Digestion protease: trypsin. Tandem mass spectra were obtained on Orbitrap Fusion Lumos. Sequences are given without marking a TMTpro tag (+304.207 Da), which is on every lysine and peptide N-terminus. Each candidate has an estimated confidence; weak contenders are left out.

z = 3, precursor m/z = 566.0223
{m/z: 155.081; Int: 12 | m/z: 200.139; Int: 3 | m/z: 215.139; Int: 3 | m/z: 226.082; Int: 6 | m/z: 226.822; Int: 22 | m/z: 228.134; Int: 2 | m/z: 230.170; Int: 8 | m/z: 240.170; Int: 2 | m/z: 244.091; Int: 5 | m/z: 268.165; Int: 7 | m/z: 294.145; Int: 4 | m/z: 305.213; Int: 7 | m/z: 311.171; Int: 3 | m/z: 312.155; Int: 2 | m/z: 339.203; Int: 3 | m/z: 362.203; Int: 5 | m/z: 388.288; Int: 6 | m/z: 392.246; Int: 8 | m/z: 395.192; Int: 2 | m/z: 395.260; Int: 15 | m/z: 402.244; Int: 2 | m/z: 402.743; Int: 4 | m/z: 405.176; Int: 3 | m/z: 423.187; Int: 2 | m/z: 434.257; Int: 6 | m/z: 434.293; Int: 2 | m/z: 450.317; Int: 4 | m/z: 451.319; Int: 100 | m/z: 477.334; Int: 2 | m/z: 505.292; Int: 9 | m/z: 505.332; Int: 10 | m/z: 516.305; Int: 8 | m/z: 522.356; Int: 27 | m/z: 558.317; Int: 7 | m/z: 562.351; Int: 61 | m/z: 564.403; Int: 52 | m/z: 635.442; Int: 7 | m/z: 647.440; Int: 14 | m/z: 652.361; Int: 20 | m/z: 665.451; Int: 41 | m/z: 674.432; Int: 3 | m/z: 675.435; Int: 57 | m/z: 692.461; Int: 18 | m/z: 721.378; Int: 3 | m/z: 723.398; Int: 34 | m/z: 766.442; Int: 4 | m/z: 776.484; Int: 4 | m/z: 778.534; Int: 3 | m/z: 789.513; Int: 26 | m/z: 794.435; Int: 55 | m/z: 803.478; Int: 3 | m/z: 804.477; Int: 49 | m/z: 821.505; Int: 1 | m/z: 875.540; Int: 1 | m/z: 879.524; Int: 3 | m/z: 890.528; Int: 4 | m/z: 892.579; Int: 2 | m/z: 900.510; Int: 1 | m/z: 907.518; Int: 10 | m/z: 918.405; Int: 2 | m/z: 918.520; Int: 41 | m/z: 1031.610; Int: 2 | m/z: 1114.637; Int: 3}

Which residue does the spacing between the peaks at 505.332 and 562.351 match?
The gap is 57.019, which matches glycine (G), residue mass 57.021.

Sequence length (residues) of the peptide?
10 residues in total.

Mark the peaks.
[(200.139, "int NL-CO"), (215.139, "int LT"), (226.082, "int EN-H2O"), (228.134, "int NL"), (244.091, "int EN"), (305.213, "whole tag"), (392.246, "b1"), (434.293, "y1-NH3"), (451.319, "y1"), (477.334, "a2"), (505.332, "b2"), (562.351, "b3"), (564.403, "y2"), (647.440, "y3-H2O"), (665.451, "y3"), (675.435, "b4"), (776.484, "a5"), (778.534, "y4"), (804.477, "b5"), (890.528, "a6"), (892.579, "y5"), (900.510, "b6-H2O"), (918.520, "b6"), (1031.610, "b7"), (1114.637, "b8-H2O")]

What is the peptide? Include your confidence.
SLGLENLTLK [0.99]
Apparently also in the isolation window: EAFAAIPGLAK/3 at m/z 566.01, with b2 505.292, y2 522.356, y3 635.442, b3 652.361, y4 692.461, b4 723.398, y5 789.513, b5 794.435, b6 907.518